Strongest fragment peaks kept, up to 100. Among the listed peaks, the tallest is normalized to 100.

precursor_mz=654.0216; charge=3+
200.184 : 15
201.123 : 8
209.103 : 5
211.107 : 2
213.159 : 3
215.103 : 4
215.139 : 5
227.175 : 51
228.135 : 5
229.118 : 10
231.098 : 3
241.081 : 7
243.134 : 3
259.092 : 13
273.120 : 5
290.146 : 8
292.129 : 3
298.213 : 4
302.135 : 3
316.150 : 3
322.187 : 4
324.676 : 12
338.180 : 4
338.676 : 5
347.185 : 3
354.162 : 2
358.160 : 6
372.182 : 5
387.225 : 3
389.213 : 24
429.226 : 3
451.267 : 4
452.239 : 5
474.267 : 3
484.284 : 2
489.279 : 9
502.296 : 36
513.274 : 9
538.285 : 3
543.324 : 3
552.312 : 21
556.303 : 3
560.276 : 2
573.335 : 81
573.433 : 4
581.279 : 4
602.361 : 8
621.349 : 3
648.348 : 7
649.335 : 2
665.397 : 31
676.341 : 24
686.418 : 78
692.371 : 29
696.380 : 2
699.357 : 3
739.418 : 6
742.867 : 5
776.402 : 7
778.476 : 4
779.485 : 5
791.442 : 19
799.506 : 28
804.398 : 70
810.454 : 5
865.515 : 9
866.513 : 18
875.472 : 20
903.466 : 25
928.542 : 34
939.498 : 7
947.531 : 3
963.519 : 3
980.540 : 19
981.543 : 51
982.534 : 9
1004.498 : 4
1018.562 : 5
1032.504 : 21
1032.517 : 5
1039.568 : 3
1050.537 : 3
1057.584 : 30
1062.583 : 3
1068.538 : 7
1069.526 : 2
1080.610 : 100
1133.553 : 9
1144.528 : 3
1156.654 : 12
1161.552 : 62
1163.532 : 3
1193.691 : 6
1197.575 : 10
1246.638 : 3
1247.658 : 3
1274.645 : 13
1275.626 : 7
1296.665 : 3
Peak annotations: 201.123 [a2+], 211.107 [b2-H2O+], 229.118 [b2+], 273.120 [y2-NH3+], 290.146 [y2+], 372.182 [y3-NH3+], 389.213 [y3+], 451.267 [y9++], 484.284 [y4-H2O+], 502.296 [y4+], 513.274 [b5+], 556.303 [y5-NH3+], 573.335 [y5+], 648.348 [precursor-NH3+++], 676.341 [b6+], 903.466 [b8+], 980.540 [precursor++]
Putative IDs:
#1 EVGNLYINRGITGAIVDR, 0.95
PTMs: none; Elemental formula: C85H142N26O27; Monoisotopic mass: 1959.0538 Da; Error: -5.5 ppm; Explained intensity: 21%; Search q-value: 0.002; Protein match: L-glutamate gamma-semialdehyde dehydrogenase (pruA, A0ABT6F0L6); Neutral mass: 1959.043 Da; Cleavage: one end was not made by the enzyme; Residues the ladder does not order: E1-V2, G3-L5, I7-N8, G10-G13, D17-R18

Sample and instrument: Species listed for the study: Synechococcus sp. and Picosynechococcus sp. PCC 7002. Sample conditions: strain: PCC 7002; material: cells; medium: A+ medium, 37 °C, continuous light; treatment: biotin-phenol 2.5 mM 30 min then H2O2 10 mM 1 min (APEX2 labelling); extract: streptavidin enrichment of biotinylated proteins, on-bead trypsin digest. Proteolytic enzyme: trypsin. Recorded on Q Exactive HF-X. Multiply charged fragments may be listed at their singly charged m/z, since the data were charge-deconvoluted.